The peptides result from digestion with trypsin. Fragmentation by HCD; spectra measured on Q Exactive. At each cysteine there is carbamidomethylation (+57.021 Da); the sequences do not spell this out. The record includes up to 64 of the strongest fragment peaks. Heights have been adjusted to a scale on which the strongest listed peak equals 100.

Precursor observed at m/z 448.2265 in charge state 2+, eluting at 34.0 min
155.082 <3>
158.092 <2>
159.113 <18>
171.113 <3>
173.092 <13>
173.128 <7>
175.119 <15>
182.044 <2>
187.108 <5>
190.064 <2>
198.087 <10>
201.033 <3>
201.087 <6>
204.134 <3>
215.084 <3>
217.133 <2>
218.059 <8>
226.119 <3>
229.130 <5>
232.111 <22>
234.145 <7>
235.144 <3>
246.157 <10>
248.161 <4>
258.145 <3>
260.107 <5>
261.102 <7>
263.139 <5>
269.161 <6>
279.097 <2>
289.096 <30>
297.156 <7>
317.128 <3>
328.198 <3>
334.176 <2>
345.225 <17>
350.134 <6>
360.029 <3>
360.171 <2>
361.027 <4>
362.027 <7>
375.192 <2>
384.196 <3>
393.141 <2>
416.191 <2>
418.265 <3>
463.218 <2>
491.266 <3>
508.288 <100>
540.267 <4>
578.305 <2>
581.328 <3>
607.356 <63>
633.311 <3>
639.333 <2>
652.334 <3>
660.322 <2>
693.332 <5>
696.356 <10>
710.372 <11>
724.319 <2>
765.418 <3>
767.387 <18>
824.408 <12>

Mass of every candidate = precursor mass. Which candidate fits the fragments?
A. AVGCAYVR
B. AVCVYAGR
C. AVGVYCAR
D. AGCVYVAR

AGCVYVAR, candidate D. b and y ions matched in the spectrum: 4 for A, 3 for B, 4 for C and 9 for D.

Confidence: secure, 99%
Ions assigned: 158.092 is y1-NH3, 171.113 is int(VA), 175.119 is y1, 190.064 is int(GC-CO), 218.059 is int(GC), 229.130 is y2-NH3, 232.111 is int(CV-CO), 235.144 is int(VY-CO), 246.157 is y2, 260.107 is int(CV), 261.102 is a3, 263.139 is int(VY), 289.096 is b3, 317.128 is int(GCV), 328.198 is y3-NH3, 334.176 is int(YVA), 345.225 is y3, 384.196 is y6++, 491.266 is y4-NH3, 508.288 is y4, 607.356 is y5, 767.387 is y6, 824.408 is y7